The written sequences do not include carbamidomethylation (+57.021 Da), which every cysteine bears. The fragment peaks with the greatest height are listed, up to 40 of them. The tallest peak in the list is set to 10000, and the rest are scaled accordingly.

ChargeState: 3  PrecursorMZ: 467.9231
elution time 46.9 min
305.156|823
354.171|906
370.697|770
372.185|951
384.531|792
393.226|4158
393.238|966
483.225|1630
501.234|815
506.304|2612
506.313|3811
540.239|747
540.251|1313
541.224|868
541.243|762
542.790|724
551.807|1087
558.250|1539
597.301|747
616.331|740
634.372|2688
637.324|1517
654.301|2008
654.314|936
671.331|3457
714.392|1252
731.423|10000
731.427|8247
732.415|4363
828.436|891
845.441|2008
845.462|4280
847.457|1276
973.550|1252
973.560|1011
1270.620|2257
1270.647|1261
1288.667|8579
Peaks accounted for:
mz,ion
393.226,y3
506.313,y4
634.372,y5
731.423,y6
845.462,y7
973.560,y8
551.807,y9^2+
616.331,y10^2+
1288.667,y11
671.331,b6
305.156,y2-NH3
714.392,y6-NH3
828.436,y7-NH3
1270.647,y11-H2O
654.314,b6-NH3
501.234,internal-EEKN
Match: LGEEKNPQLAFR
Estimated confidence: 99%
Formula: C62H100N18O19; Explained intensity: 54%; Bonds covered: 9 of 11; Neutral mass: 1400.747 Da; Residues the ladder does not order: A10-R12

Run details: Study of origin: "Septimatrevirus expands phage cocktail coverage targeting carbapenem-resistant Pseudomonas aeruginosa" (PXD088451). The proteins had been digested by trypsin. Acquisition instrument: timsTOF HT.